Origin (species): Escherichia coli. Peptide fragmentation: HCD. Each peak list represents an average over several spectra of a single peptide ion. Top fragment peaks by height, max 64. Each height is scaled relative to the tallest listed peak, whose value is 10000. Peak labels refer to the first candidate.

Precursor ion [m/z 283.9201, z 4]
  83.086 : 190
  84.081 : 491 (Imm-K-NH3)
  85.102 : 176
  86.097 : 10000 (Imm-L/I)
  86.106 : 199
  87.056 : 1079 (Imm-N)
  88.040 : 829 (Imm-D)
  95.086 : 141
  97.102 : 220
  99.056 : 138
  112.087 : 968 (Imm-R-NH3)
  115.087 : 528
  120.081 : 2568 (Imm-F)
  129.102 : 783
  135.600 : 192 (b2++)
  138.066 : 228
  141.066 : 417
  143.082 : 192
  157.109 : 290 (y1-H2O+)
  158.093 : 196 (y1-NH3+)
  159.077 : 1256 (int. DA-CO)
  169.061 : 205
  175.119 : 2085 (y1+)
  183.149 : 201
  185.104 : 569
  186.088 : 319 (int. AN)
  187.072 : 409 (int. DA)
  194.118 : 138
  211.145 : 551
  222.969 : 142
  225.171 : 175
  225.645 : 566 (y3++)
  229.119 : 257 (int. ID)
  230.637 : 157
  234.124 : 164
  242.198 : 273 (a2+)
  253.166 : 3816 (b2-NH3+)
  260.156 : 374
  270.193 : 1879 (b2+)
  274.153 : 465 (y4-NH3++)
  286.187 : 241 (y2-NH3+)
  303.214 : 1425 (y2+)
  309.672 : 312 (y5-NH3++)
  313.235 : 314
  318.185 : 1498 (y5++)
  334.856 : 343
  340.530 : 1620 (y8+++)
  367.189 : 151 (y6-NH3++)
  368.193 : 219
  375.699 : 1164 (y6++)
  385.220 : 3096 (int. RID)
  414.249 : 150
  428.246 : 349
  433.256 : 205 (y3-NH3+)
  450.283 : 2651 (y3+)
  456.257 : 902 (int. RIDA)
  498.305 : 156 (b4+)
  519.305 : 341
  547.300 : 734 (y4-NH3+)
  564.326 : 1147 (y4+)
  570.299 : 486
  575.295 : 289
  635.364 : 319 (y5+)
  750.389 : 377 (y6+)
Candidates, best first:
* LRIDANFKR: 99%
Mods: none; Chemical formula: C50H85N17O13; Source protein: Malate synthase G (glcB, P37330); Protein's organism: Escherichia coli; Order taken from the database: none